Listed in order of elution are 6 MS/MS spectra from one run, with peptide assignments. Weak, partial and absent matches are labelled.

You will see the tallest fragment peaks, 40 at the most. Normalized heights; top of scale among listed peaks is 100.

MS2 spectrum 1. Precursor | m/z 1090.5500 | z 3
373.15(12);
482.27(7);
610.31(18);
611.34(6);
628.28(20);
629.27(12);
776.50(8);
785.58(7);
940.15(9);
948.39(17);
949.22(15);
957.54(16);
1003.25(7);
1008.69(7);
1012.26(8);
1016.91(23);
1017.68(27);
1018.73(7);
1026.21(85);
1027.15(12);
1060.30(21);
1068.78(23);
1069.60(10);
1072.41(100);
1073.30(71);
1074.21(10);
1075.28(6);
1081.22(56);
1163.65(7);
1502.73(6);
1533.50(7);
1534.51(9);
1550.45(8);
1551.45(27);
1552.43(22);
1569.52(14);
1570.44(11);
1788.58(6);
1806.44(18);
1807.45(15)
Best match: TISPMVMDAKAVAGNISDPGLQKSFLDSGYR via the M+1 peak (0.60)
Peak annotations:
482.27 → y4
1072.41 → y9
957.54 → y27+++
940.15 → y17-H2O++
1026.21 → b21-H2O++ or b30-H2O+++
1073.30 → y9 iso1

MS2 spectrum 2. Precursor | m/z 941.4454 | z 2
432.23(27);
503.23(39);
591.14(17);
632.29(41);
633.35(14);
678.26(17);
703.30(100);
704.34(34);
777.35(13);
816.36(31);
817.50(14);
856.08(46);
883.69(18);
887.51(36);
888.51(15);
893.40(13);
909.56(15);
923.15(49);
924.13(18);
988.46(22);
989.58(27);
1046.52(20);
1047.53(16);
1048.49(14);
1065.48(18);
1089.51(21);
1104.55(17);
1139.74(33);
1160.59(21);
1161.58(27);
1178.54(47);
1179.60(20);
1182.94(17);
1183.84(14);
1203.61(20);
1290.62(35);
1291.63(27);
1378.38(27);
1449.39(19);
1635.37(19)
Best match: AVC(+57.02)M(+15.99)LSNTTAIAEAWAR via the M+1 peak (0.90)
Peak annotations:
432.23 → y3
503.23 → y4
632.29 → y5
703.30 → y6
816.36 → y7
887.51 → y8
988.46 → y9
1089.51 → y10
1203.61 → y11
1290.62 → y12
856.08 → y15++
591.14 → b5
678.26 → b6
893.40 → b8
1065.48 → b10
1178.54 → b11
1160.59 → b11-H2O
1161.58 → b11-NH3
633.35 → y5 iso1
704.34 → y6 iso1
817.50 → y7 iso1
888.51 → y8 iso1
1179.60 → b11 iso1
1291.63 → y12 iso1

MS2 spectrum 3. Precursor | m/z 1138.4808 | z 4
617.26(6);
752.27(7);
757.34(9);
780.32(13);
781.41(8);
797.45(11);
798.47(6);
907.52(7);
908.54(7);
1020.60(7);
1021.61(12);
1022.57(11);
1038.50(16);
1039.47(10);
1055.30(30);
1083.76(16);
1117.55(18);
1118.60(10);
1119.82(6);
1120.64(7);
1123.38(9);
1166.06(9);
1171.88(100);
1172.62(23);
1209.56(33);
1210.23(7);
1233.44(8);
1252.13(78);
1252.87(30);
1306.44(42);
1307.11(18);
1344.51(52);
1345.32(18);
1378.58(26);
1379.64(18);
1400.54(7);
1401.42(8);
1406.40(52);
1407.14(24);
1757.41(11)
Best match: GYIWNYGAIPQTWEDPGHSDEHTGC(+57.02)C(+57.02)GDNDPIDVC(+57.02)EIGSK via the M+1 peak (0.80)
Peak annotations:
1117.55 → y10
1233.44 → y22++
1378.58 → y25++
1171.88 → y31+++
1252.13 → y34+++
1306.44 → y35+++
1344.51 → y36+++
1406.40 → y37+++
797.45 → b6
1038.50 → b9
780.32 → b6-NH3
908.54 → b8-NH3
1021.61 → b9-NH3
1123.38 → y20-H2O++ or y20-NH3++
781.41 → b6-NH3 iso1
798.47 → b6 iso1
1039.47 → b9 iso1
1118.60 → y10 iso1

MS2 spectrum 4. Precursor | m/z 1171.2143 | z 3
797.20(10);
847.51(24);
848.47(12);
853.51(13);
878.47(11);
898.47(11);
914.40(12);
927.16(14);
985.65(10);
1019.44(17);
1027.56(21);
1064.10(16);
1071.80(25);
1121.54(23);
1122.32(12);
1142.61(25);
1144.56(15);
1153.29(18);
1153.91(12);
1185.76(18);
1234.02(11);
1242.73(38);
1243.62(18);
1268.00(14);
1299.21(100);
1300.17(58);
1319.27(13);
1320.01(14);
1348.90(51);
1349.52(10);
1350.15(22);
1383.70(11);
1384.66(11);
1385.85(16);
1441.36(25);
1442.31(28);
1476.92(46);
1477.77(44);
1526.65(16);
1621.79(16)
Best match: unidentified

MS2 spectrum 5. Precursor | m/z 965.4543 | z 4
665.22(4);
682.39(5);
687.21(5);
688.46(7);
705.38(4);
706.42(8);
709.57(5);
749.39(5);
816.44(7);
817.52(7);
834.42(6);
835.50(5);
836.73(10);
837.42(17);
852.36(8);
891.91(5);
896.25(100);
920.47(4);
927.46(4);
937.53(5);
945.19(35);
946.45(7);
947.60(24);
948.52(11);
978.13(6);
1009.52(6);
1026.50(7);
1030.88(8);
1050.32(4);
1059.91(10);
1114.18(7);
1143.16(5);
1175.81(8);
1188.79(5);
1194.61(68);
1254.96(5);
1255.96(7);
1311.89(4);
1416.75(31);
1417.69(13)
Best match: YNPGSYSSAVPLLC(+57.02)SYFFEEEPRQHLYSVFDR via the M+1 peak (0.90)
Peak annotations:
709.57 → y11++
837.42 → y19+++
1311.89 → y20++
1416.75 → y22++
1059.91 → y26+++
1194.61 → y30+++
682.39 → b6
927.46 → b9
1026.50 → b10
665.22 → b6-NH3
1009.52 → b10-NH3
945.19 → b17-H2O++ or y22+++

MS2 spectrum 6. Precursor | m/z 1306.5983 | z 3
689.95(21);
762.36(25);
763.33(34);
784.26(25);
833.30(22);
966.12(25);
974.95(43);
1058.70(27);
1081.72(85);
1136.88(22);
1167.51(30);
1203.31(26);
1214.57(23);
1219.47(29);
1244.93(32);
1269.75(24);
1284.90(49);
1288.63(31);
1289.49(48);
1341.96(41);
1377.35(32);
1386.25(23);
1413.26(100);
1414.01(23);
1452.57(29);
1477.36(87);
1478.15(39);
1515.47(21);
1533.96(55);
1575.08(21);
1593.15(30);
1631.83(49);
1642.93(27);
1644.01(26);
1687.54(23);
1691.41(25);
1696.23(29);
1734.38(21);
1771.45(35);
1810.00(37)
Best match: EMEENFALEAANYQDTIGRLQDEIQNMKEEMAR via the M+1 peak (0.25)
Peak annotations:
763.33 → y6
689.95 → y11++
974.95 → y16++
1081.72 → y18++
1203.31 → y20++
1284.90 → y21++
1341.96 → y22++
1377.35 → y23++
1477.36 → y25++
1533.96 → y26++
1642.93 → y28++
762.36 → b6-H2O
833.30 → b7-H2O

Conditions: Biological source: Rattus norvegicus. The study tests whether topical eye drops of DHED, a retina-targeted prodrug of 17β-estradiol, protect visual function and the retinal proteome after optic nerve crush in ovariectomized middle-aged female Brown Norway rats. Retinas from crushed and contralateral eyes of sham-operated rats, crushed eyes of ovariectomized rats given DHED or vehicle, and retinas of young intact females as a reference were analysed by label-free shotgun proteomics. Conditions of this sample: strain: Brown Norway; material: retina. Digestion: trypsin. Recorded on LTQ Orbitrap Velos. The fragment scans are low resolution (about ±0.5 m/z).